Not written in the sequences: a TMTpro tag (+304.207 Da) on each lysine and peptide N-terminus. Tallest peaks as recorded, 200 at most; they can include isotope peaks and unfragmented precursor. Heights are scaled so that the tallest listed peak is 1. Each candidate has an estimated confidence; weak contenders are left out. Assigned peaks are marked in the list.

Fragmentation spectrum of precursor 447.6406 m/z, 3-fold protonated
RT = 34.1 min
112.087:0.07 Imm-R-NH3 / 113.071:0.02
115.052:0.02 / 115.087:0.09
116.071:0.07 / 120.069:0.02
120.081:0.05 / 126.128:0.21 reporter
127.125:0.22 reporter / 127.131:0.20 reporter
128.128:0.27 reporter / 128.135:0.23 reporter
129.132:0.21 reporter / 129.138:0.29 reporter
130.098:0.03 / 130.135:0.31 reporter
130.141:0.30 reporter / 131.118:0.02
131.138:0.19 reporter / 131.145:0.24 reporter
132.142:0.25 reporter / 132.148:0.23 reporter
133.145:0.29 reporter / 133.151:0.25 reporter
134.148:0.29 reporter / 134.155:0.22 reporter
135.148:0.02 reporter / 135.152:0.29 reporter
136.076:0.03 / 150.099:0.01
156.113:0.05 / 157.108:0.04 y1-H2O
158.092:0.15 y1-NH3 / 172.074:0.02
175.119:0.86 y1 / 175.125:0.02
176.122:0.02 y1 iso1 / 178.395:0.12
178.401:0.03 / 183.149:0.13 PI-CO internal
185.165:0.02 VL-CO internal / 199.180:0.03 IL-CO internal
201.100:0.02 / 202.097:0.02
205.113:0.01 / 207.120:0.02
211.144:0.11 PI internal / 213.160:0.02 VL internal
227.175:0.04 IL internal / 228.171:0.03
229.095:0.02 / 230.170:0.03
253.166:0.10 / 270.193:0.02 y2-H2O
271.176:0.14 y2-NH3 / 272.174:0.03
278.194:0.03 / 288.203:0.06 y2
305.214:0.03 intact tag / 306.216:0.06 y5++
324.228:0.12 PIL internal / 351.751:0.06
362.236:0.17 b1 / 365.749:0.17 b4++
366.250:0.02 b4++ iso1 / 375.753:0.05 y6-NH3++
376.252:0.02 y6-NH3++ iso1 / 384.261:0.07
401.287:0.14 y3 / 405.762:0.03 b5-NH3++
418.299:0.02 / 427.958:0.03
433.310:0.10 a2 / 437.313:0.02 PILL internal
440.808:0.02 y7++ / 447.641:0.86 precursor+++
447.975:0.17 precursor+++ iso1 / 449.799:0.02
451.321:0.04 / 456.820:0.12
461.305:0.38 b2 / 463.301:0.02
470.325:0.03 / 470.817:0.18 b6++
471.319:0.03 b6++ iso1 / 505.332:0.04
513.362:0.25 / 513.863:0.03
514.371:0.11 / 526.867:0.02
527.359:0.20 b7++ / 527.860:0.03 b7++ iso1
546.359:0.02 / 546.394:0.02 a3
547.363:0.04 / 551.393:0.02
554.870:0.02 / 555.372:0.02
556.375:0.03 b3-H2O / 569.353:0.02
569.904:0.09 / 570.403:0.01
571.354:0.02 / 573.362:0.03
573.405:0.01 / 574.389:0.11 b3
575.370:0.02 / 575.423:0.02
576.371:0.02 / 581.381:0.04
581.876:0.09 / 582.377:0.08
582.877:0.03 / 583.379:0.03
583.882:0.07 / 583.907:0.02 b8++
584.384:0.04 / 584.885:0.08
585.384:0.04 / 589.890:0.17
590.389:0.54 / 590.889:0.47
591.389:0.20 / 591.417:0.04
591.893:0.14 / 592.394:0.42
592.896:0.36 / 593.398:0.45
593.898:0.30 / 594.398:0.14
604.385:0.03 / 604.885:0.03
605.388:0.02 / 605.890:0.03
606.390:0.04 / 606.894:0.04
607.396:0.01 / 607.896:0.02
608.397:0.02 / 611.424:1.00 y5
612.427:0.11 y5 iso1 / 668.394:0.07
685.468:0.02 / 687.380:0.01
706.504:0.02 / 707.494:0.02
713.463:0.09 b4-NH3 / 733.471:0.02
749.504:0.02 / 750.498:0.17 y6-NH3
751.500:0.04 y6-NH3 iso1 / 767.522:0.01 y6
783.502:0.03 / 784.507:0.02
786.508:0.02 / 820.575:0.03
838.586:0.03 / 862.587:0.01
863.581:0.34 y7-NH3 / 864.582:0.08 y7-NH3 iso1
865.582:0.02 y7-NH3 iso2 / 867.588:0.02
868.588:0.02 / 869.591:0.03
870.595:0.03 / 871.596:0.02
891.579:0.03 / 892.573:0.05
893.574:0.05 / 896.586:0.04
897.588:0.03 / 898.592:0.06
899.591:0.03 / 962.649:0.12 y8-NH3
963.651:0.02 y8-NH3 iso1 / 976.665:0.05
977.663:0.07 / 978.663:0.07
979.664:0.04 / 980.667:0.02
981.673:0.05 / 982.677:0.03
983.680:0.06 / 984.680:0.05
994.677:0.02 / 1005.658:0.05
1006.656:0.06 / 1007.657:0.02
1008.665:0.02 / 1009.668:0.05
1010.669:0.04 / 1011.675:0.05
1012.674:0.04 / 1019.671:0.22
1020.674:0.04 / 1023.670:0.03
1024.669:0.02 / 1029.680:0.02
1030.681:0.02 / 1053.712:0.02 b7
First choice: GVLRPILLR - high, 99%
Modifications: only the fixed ones
Formula: C56[13C]7H114N16[15N]2O13
Theoretical neutral mass: 1339.8988 Da
Error: +0.8 ppm
Protein match: Transcriptional regulatory protein UME6 (UME6, P39001)
Protein positions: 570-578
Protein's organism: Saccharomyces cerevisiae

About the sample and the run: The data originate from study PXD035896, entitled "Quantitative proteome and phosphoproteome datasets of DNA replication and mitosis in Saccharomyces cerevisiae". Taxon: Saccharomyces cerevisiae. Sample details: strain: W303; material: cells; genotype: wild type; medium: YEPD (yeast extract, peptone, glucose); method: TMT isobaric labelling. The protease here was trypsin. MS/MS fragmentation: HCD.